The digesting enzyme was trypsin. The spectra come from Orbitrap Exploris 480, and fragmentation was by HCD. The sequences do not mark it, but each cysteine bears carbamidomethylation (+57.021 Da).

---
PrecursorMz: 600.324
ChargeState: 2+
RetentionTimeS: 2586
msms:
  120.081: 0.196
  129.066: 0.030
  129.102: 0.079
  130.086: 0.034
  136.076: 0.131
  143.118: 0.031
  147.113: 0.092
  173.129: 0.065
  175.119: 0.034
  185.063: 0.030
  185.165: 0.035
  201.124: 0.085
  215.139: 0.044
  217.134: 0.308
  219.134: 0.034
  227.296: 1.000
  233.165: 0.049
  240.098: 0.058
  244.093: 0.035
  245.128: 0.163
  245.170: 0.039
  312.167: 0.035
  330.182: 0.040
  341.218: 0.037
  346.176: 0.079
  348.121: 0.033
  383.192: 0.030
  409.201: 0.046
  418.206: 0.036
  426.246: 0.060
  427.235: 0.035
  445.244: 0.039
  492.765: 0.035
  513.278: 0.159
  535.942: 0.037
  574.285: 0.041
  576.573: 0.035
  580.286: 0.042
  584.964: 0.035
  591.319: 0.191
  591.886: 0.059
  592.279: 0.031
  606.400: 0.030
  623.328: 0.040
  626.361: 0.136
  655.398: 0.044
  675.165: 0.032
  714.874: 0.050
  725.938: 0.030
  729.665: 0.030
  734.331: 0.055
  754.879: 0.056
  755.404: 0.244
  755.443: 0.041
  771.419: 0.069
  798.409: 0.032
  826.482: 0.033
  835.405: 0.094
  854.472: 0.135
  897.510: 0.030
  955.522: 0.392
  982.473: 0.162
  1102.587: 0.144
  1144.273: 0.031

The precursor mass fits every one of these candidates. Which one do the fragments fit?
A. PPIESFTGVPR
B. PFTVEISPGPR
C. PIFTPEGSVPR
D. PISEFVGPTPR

Option B. Matches (b and y ions) = 2 for A, 12 for B, 2 for C and 4 for D.

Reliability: 0.99
Peak assignments: 955.522 [y9] | 217.134 [a2] | 755.404 [y7] | 120.081 [imm. F] | 591.319 [parent-H2O^2] | 245.128 [b2] | 513.278 [y5] | 1102.587 [y10] | 626.361 [y6] | 854.472 [y8] | 201.124 [internal-TV] | 346.176 [b3] | 173.129 [internal-TV-CO] | 426.246 [y4] | 574.285 [b5] | 445.244 [b4] | 427.235 [b4-H2O] | 312.167 [y3-NH3] | 175.119 [y1]